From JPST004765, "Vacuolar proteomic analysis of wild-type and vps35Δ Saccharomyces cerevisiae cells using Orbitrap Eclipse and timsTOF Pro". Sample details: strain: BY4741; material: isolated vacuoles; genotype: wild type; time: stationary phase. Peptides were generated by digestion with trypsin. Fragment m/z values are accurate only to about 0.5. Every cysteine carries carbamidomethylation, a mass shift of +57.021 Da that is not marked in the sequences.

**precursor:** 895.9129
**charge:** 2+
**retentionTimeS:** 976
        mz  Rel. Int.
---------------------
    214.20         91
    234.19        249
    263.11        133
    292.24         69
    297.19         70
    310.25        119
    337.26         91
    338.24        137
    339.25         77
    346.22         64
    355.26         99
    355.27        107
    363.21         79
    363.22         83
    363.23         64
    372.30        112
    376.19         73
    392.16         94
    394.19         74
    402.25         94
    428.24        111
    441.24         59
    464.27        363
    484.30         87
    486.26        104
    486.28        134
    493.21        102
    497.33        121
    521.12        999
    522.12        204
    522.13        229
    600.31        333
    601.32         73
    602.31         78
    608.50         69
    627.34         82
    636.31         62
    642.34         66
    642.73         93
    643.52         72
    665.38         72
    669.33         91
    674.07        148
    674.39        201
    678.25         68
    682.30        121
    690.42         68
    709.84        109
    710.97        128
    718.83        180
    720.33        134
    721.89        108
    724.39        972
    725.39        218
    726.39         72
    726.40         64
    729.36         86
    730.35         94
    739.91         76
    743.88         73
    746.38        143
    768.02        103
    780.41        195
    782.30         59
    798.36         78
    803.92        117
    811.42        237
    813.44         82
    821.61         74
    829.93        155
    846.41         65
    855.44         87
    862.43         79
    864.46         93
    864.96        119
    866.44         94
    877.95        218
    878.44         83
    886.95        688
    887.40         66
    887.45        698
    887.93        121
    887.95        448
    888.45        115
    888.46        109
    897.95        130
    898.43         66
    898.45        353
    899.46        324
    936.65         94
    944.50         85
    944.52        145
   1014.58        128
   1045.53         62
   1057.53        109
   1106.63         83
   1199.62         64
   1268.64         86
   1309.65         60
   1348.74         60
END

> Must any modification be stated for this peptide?
Modified: yes (oxidation on M4).

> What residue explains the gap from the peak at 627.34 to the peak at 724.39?
The gap equals 97.05 and corresponds to proline (P), which has a residue mass of 97.05.

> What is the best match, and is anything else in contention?
QLIM[+15.9949]DEFSSPYTESK (99%)

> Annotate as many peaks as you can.
y2: 234.19
y3: 363.22
y4: 464.27
y5: 627.34
y6: 724.39
y7: 811.42
y8: 898.45
y9: 1045.53
y12^2+: 718.83
b3: 355.27
b6: 746.38
y3-17: 346.22
y11-18^2+: 636.31
b3-18: 337.26
b3-17: 338.24
b4-18: 484.30
b5-17: 600.31
b6-17: 729.36
b11-18: 1309.65
a2: 214.20
precursor-18^2+: 886.95
b5-17 isotope: 601.32
y6 isotope: 725.39

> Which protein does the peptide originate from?
Vacuolar protein sorting/targeting protein VPS10 (PEP1, P32319), residues 234 to 248.

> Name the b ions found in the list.
b3 and b6.